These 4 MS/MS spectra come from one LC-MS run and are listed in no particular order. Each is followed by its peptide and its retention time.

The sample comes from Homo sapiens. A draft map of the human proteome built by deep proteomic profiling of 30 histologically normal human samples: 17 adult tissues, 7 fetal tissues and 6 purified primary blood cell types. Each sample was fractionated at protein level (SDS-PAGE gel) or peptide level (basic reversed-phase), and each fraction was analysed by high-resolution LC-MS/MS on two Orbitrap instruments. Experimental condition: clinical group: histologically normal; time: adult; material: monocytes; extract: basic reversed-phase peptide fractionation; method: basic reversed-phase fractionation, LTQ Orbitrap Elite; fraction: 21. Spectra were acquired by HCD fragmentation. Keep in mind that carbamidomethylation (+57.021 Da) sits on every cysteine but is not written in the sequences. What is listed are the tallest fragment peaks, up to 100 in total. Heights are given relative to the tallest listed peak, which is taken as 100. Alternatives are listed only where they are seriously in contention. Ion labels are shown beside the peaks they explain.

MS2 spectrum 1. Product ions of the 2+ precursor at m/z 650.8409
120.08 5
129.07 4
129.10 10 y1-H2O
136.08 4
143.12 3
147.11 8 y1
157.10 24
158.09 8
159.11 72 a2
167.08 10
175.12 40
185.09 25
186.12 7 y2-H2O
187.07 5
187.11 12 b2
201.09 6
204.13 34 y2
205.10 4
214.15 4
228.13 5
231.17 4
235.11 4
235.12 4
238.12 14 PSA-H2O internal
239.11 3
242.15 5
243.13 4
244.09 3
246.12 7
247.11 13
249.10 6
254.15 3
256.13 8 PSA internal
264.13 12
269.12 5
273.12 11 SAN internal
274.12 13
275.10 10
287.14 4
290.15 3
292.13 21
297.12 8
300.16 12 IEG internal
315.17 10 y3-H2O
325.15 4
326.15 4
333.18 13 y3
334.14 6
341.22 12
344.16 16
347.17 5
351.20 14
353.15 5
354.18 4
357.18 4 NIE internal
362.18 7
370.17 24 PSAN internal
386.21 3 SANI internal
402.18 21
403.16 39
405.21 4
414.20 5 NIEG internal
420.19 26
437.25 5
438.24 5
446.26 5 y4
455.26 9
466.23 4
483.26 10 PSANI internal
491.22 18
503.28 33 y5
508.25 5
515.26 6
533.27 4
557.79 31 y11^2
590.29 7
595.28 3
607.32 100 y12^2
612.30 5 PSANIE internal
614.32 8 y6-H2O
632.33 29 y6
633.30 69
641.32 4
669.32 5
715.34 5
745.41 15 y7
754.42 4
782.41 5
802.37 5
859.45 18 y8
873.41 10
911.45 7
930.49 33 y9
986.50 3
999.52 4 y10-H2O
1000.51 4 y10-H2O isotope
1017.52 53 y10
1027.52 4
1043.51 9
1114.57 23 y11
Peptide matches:
- SVPSANIEGLEGK (firm, 99%)
RT (min): 34.0

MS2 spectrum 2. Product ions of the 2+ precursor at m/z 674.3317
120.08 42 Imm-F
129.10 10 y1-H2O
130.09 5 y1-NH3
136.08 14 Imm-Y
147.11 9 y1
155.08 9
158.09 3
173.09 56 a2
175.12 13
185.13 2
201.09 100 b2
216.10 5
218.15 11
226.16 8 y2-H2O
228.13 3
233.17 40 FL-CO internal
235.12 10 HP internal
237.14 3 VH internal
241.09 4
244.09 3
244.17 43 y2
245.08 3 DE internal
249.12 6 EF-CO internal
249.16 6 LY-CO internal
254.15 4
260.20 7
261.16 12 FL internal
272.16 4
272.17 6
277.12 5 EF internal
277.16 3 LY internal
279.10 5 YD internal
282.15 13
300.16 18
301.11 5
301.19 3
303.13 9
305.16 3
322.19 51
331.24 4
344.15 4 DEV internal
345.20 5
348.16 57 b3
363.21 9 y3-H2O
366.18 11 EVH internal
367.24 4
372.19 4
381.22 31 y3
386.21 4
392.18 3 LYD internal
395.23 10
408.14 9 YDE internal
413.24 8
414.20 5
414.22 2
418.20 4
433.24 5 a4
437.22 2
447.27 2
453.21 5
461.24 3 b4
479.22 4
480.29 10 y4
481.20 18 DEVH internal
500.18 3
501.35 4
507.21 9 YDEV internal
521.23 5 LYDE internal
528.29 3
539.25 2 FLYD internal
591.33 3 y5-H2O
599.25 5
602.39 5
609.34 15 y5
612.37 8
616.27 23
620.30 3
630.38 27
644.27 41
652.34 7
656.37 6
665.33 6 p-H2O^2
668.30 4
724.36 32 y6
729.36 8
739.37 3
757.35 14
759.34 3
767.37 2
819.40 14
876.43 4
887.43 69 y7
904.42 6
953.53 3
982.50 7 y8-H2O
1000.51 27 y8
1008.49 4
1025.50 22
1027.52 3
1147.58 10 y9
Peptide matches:
- AEFLYDEVHPK (firm, 99%)
RT (min): 34.5

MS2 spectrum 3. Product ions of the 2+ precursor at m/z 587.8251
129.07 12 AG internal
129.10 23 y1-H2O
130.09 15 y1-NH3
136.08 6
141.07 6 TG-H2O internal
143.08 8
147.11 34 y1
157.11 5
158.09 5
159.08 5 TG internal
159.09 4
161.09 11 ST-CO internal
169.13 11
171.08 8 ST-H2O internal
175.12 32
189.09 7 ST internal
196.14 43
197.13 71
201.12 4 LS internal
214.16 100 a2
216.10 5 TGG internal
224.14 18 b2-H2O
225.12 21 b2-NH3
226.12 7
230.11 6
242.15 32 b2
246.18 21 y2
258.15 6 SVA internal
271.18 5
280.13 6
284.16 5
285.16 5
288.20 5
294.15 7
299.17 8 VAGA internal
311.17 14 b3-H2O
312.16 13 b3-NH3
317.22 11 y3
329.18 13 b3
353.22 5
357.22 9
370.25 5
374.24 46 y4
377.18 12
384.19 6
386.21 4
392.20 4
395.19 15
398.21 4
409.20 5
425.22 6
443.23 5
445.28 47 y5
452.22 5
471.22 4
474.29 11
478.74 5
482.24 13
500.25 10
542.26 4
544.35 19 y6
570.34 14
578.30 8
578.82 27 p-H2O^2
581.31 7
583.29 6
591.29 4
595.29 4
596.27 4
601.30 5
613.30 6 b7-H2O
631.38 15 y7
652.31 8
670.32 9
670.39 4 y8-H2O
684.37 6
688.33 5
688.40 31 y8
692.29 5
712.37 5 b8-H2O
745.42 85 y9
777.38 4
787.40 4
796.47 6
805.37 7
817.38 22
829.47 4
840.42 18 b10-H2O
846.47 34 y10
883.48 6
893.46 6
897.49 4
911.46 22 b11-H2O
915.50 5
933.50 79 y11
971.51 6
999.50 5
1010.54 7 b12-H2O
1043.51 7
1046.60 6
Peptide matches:
- QLSTGGSVAGAVK (firm, 99%)
RT (min): 18.9

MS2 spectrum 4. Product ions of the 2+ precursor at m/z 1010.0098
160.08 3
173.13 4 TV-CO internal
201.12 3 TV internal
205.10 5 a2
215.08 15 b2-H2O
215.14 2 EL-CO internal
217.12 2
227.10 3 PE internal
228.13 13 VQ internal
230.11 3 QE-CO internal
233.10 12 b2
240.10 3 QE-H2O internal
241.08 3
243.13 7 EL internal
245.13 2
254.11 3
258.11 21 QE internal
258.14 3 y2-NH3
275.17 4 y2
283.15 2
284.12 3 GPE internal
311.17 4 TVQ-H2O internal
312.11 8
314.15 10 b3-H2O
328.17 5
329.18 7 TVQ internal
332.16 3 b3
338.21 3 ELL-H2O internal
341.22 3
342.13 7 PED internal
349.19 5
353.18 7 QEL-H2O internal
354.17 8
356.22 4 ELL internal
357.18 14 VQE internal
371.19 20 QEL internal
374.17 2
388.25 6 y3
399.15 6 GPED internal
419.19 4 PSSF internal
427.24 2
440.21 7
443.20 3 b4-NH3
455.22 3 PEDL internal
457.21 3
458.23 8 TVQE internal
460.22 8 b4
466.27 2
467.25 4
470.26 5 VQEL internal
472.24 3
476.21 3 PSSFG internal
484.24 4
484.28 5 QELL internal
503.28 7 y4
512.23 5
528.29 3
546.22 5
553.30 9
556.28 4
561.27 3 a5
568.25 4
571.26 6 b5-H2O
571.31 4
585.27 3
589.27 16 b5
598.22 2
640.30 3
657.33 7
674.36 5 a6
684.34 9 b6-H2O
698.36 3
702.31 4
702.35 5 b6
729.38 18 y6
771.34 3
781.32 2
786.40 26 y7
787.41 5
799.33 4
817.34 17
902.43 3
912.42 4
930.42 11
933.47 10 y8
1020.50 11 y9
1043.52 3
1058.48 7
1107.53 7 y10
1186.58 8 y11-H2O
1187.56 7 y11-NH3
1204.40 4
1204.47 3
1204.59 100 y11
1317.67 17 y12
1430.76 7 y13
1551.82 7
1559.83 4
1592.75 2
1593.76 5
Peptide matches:
- MTVQELLPSSFGPEDLQK (firm, 99%)
RT (min): 64.8